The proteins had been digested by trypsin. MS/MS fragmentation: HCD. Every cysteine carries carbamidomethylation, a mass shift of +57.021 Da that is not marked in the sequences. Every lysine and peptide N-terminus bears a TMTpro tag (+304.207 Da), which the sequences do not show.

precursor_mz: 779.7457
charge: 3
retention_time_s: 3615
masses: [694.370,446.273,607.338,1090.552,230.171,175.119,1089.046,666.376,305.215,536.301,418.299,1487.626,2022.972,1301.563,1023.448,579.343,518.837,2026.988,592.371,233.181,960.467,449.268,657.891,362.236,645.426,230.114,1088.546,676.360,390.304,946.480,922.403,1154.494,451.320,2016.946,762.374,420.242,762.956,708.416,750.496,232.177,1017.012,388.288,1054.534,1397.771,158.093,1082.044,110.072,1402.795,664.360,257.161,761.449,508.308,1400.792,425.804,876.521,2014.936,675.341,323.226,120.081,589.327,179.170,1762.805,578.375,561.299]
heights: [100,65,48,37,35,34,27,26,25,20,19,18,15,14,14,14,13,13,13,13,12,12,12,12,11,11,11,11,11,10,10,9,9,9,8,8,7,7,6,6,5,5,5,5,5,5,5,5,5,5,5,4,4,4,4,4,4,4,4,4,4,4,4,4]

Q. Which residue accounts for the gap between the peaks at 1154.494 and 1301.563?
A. Spacing 147.069 -> phenylalanine (F), residue mass 147.068.

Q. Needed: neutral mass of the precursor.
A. 2336.215 Da [(m/z − 1.00728) × 3].

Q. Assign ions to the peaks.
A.
ion	m/z
F immonium	120.08
y1-NH3	158.09
y1	175.12
y2-NH3	257.16
whole tag	305.22
a1	390.30
b1	418.30
b2^2	425.80
y4	446.27
b4^2	518.84
y5	561.30
b5^2	592.37
b6^2	657.89
y6	675.34
b7^2	708.42
y7	762.37
y8	922.40
b11^2	946.48
y14^2	960.47
y9	1023.45
y10	1154.49
y11	1301.56
y13	1487.63

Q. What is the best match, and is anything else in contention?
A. IKGEFMTCSNDATVR
How sure: very high

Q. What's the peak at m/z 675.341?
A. mz=675.341; ion=y6; description=the last 6 residues (NDATVR), charge 1+

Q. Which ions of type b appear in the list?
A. b1, b2, b4, b5, b6, b7 and b11.

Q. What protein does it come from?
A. WD repeat-containing protein 70 (WDR70, Q9NW82, Homo sapiens), residues 295 to 309.

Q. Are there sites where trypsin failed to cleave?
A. 1 missed, following K2.